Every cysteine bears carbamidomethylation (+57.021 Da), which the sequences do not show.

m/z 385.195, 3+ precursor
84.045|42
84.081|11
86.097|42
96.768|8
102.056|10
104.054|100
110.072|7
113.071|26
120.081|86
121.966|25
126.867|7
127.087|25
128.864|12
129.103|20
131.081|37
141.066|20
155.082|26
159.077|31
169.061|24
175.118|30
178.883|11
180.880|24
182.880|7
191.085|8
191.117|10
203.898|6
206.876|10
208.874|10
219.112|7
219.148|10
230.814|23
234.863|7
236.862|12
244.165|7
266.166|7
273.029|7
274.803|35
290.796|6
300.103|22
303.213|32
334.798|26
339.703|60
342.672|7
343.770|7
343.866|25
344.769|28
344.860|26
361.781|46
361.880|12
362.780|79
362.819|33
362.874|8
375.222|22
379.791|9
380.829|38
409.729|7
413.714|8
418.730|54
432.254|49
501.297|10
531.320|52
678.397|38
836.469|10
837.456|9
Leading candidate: EGMSAFVEKR, 99%
Modifications: none
Formula: C49H80N14O16S
Matched intensity: 47%
Backbone bonds with an ion: 7 of 9
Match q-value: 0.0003
Order taken from the database: E1-M3
Identified fragments: 175.12 y1, 303.21 y2, 432.25 y3, 531.32 y4, 266.17 y4 2+, 678.40 y5, 339.70 y5 2+, 375.22 y6 2+, 836.47 y7, 418.73 y7 2+, 409.73 y7-H2O 2+, 169.06 b2-H2O, 300.10 b3-H2O, 102.06 a1, 159.08 a2, 191.12 internal AF-CO, 219.11 internal AF, 84.05 immonium E-H2O, 84.08 immonium K-NH3, 104.05 immonium M, 120.08 immonium F

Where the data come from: The sample under study is from Rattus norvegicus. Sample conditions: treatment: vehicle (DMSO); dose: 0 µM (1% DMSO); time: 24 h. The peptides come from proteins digested with trypsin. The peptides were measured on Q Exactive.